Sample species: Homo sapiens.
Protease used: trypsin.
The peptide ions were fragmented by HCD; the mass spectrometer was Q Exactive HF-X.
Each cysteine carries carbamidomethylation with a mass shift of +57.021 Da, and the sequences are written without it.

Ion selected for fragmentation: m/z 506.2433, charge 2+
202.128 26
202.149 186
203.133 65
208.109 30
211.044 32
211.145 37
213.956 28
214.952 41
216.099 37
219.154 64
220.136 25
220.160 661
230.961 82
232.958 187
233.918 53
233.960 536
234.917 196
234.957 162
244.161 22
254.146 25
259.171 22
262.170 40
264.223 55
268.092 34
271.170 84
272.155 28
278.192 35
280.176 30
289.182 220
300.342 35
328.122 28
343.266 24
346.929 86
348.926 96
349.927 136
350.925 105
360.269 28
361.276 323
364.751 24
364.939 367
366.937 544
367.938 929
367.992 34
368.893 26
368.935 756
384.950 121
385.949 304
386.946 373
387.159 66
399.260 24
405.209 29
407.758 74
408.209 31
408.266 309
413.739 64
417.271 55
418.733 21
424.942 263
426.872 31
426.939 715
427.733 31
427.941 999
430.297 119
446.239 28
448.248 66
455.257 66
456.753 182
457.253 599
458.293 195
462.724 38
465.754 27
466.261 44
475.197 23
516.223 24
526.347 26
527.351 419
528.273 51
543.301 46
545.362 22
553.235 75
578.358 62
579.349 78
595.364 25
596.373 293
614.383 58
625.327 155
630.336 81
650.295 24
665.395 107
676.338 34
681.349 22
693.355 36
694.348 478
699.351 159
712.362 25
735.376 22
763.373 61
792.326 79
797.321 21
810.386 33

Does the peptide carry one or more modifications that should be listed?
Yes, report a SILAC label on K2, phosphorylation on S3, phosphorylation on S5 and a SILAC label on K8.

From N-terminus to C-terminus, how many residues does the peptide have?
8 residues long.

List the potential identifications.
SK[+4.0251]S[+79.9663]PS[+79.9663]PLK[+4.0251], very high, 99%

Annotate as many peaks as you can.
y2 264.223 | y3 361.276 | y4 528.273 | y5 625.327 | y6 792.326 | y7++ 462.724 | b2 220.160 | b3 387.159 | y3-H2O 343.266 | y4-H3PO4 430.297 | y5-H3PO4 527.351 | y6-H3PO4 694.348 | y7-H3PO4++ 413.739 | b2-H2O 202.149 | b2-NH3 203.133 | b3-H3PO4 289.182 | b5-H3PO4 553.235 | b7-H3PO4 763.373 | precursor-H3PO4++ 457.253 | int PS[+79.9663]PL 475.197

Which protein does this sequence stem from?
Pre-mRNA cleavage complex 2 protein Pcf11 (PCF11, O94913), residues 368 to 375.

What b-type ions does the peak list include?
b2 and b3.

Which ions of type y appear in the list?
y2, y3, y4, y5, y6 and y7.

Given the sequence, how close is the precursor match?
m/z (calc) = 506.2418; error = +3.0 ppm.